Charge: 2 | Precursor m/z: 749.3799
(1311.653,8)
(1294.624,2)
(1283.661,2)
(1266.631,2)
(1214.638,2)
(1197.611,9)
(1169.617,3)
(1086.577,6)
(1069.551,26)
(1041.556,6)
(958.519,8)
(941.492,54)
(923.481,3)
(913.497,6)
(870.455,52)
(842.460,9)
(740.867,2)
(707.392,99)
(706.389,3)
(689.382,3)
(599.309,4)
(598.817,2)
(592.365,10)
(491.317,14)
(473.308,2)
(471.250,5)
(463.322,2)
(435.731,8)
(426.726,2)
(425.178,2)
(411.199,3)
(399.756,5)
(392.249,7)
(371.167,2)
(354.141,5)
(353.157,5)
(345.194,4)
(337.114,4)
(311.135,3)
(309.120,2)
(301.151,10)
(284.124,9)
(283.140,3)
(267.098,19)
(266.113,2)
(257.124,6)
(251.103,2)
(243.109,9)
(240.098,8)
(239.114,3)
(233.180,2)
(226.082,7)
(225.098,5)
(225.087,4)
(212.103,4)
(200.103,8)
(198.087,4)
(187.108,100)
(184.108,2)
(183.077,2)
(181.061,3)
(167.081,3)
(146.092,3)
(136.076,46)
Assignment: (+304.21)-SVTDYAQQNPA
P(correct): 99%
Chemical formula: C58[13C]7H101N15[15N]2O23
Monoisotopic mass: 1496.7432 Da
From protein: Unconventional myosin-VI (Myo6, E9PVU0)
Organism: Mus musculus
Neutral mass: 1496.745 Da
Marked peaks:
136.076: Imm-Y
184.108: internal NP-CO
187.108: y2
200.103: internal AQ
212.103: internal NP
243.109: internal QN
257.124: internal QQ
283.140: y3-H2O
284.124: y3-NH3
301.151: y3
371.167: internal QQN
392.249: b1
411.199: y4-H2O
463.322: a2
473.308: b2-H2O
491.317: b2
592.365: b3
689.382: b4-H2O
707.392: b4
740.867: precursor-NH3++
842.460: a5
870.455: b5
913.497: a6
923.481: b6-H2O
941.492: b6
1041.556: a7
1069.551: b7
1169.617: a8
1197.611: b8
1283.661: a9
1294.624: b9-NH3
1311.653: b9

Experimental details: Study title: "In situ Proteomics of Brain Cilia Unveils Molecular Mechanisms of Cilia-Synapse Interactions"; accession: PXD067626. The sample originates from Mus musculus. Recorded for this sample: extract: streptavidin-enriched biotinylated proteins; fraction: fraction 3. The protease used was trypsin. Fragmentation technique: HCD.